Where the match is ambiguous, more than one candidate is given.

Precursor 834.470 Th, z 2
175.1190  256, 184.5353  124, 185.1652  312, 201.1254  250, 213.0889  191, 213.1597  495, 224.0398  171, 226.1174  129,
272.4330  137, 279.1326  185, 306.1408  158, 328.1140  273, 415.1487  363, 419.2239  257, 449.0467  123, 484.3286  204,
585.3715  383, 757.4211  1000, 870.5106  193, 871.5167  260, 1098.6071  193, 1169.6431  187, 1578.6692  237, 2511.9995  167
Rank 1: IVANTADLIGDTPLVR
ID confidence: very high, 99%
Modified residues: none
Protein: Probable cysteine synthase (ytkP, O34476)
Protein positions: 4-19
Protein's organism: Bacillus subtilis
Precursor neutral mass: 1666.925 Da
Order taken from the database: I1-V2, A3-T5, D7-L8, G10-D11, P13-V15
Identified fragments: 175.12 is y1+ | 484.33 is y4+ | 585.37 is y5+ | 757.42 is y7+ | 870.51 is y8+ | 1098.61 is y10+ | 1169.64 is y11+ | 213.16 is b2+ | 185.17 is a2+

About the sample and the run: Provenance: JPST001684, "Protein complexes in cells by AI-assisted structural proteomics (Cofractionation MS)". The sample was taken from Bacillus subtilis subsp. subtilis str. 168. Sample details: strain: 168. Digest: trypsin. The mass spectrometer was Q Exactive.